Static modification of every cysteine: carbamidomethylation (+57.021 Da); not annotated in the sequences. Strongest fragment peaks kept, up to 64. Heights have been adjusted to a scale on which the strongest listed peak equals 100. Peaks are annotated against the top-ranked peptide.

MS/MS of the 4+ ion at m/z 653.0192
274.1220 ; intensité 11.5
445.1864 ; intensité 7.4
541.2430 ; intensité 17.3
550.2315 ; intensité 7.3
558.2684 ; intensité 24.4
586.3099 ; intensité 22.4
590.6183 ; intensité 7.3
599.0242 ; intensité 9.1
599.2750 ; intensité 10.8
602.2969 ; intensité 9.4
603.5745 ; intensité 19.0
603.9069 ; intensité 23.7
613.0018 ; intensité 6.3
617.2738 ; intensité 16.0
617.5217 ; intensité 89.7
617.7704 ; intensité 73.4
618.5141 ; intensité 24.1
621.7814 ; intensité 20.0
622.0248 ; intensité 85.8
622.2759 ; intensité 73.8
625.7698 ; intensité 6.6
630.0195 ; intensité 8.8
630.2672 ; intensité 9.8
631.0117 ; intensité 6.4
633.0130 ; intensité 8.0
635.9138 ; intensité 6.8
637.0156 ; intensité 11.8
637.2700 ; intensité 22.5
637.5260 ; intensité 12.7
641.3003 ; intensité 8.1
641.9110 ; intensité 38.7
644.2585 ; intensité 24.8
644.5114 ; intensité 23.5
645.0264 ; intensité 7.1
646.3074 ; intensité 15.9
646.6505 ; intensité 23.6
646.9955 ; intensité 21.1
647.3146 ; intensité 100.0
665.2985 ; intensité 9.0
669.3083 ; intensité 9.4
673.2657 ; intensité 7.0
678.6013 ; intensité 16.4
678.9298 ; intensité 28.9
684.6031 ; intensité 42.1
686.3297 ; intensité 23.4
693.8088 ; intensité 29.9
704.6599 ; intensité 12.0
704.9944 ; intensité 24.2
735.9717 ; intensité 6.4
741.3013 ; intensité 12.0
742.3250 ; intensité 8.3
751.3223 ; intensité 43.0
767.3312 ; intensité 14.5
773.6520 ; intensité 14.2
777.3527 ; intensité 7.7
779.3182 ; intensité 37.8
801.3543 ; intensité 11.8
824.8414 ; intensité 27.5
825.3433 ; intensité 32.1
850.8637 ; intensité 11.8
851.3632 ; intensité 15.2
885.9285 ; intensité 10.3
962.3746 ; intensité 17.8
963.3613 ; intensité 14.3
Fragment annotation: 621.7814 is y10²⁺, 665.2985 is y11²⁺, 693.8088 is y12²⁺, 751.3223 is y13²⁺, 824.8414 is y14²⁺, 550.2315 is y14³⁺, 603.5745 is y15³⁺, 962.3746 is y16²⁺, 641.9110 is y16³⁺, 684.6031 is y17³⁺, 741.3013 is y19³⁺, 779.3182 is y20³⁺, 274.1220 is b2, 445.1864 is b4, 558.2684 is b5, 686.3297 is b6, 801.3543 is b7, 742.3250 is y13-H2O²⁺, 541.2430 is b5-NH3, 669.3083 is b6-NH3, 637.0156 is parent-CH4SO⁴⁺, 603.9069 is y15³⁺ isotope, 637.2700 is parent-CH4SO⁴⁺ isotope, 637.5260 is parent-CH4SO⁴⁺ 2nd isotope, 825.3433 is y14²⁺ isotope
Hits:
1) LCNGIQDCM[Oxidation]DGSDEGAHCRELR, probability 99%
PTMs: oxidation on M9 | Formula: C99H161N35O40S4 | Calculated monoisotopic mass: 2608.0523 Da | Precursor error: -1.8 ppm | Cleavages seen: 11 of 21 | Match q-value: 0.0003 | Protein: Prolow-density lipoprotein receptor-related protein 1 (Lrp1, Q91ZX7) | Position in protein: 92-113 | Observed mass: 2608.048 Da | Order taken from the database: L1-C2, D13-R22

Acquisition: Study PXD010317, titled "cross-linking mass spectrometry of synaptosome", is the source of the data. This one is from Mus musculus. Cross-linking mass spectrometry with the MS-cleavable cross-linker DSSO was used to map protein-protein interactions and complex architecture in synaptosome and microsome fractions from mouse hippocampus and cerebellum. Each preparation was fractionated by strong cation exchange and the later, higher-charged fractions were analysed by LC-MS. Recorded for this sample: run type: fraction series; strain: C57BL/6; material: hippocampus; extract: synaptosome fraction; treatment: DSSO cross-linking; fraction: SCX fraction 18. Digestion enzyme: trypsin. Which instrument and fragmentation? LTQ Orbitrap Elite and CID.